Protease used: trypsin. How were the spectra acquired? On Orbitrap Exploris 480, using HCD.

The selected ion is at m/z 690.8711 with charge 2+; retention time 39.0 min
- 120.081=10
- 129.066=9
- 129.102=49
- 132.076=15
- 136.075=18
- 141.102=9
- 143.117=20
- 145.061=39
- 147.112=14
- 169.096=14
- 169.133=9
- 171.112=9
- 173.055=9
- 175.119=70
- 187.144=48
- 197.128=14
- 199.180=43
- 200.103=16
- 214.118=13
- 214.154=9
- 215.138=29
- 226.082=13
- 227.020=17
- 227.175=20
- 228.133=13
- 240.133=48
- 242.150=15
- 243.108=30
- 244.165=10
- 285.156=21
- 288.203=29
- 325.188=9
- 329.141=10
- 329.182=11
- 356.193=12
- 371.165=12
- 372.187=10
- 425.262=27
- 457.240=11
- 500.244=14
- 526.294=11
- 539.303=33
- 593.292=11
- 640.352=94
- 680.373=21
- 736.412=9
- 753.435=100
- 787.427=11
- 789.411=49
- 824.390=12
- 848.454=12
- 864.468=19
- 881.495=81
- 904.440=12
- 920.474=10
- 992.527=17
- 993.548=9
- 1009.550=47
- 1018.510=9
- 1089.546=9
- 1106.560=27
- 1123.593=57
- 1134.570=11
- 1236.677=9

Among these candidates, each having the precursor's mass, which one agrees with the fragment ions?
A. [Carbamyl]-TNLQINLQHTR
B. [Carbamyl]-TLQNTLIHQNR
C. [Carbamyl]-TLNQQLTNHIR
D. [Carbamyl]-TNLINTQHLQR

[Carbamyl]-TLNQQLTNHIR, option C. In terms of matched b and y ions, the counts are 7 for A, 6 for B, 13 for C and 5 for D.

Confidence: 90%
Annotation: 145.061 [b1], 175.119 [y1], 187.144 [int. LT-28], 197.128 [int. LT-18], 214.154 [int. QL-28], 215.138 [int. LT], 228.133 [int. LN], 240.133 [b2-18], 242.150 [int. QL], 243.108 [int. NQ], 288.203 [y2], 329.182 [int. LTN], 356.193 [int. LNQ], 371.165 [int. NQQ], 372.187 [b3], 425.262 [y3], 457.240 [int. QLTN], 500.244 [b4], 539.303 [y4], 640.352 [y5], 736.412 [y6-17], 753.435 [y6], 864.468 [y7-17], 881.495 [y7], 992.527 [y8-17], 1009.550 [y8], 1106.560 [y9-17], 1123.593 [y9], 1236.677 [y10]